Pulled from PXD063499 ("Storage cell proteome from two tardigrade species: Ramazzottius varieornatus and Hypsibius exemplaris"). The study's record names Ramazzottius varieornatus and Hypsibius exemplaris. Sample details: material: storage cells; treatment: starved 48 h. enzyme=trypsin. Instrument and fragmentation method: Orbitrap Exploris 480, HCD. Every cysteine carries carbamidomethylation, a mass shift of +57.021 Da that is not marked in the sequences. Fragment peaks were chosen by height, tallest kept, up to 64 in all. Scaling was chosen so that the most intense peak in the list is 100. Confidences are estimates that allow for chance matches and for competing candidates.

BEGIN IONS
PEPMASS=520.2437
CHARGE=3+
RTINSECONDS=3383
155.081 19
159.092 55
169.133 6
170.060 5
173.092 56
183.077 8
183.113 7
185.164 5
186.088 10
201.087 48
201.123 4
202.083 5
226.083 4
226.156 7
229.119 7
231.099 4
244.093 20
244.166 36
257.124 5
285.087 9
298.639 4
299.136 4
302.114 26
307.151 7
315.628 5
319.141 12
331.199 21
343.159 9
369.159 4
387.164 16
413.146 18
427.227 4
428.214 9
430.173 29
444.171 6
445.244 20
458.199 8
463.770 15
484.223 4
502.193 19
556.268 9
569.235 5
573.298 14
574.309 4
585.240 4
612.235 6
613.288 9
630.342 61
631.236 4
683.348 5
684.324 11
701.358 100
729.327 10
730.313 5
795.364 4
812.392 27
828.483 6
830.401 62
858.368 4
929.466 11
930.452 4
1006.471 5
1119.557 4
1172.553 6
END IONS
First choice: AEWDQVEAGQNSPK (confidence 0.99)
Mods: none | Chemical formula: C66H99N19O25 | Error: +2.1 ppm | Backbone bonds with an ion: 10 of 13 | Organism: Hypsibius exemplaris | Observed mass: 1557.709 Da
Ion assignments:
* 159.092 = imm. W
* 173.092 = a2
* 183.077 = b2-H2O
* 186.088 = internal GQ
* 201.087 = b2
* 201.123 = internal VE-CO
* 202.083 = internal NS
* 226.156 = y2-H2O
* 229.119 = internal VE
* 244.093 = internal DQ
* 244.166 = y2
* 257.124 = internal AGQ
* 299.136 = internal NSP
* 302.114 = internal WD
* 307.151 = y6-NH3^2
* 331.199 = y3
* 343.159 = internal DQV
* 369.159 = b3-H2O
* 387.164 = b3
* 427.227 = y4-H2O
* 428.214 = y4-NH3
* 430.173 = internal WDQ
* 445.244 = y4
* 502.193 = b4
* 556.268 = y5-NH3
* 573.298 = y5
* 612.235 = b5-H2O
* 613.288 = y6-NH3
* 683.348 = y7-H2O
* 684.324 = y7-NH3
* 701.358 = y7
* 729.327 = b6
* 812.392 = y8-H2O
* 830.401 = y8
* 858.368 = b7
* 929.466 = y9
* 1172.553 = y11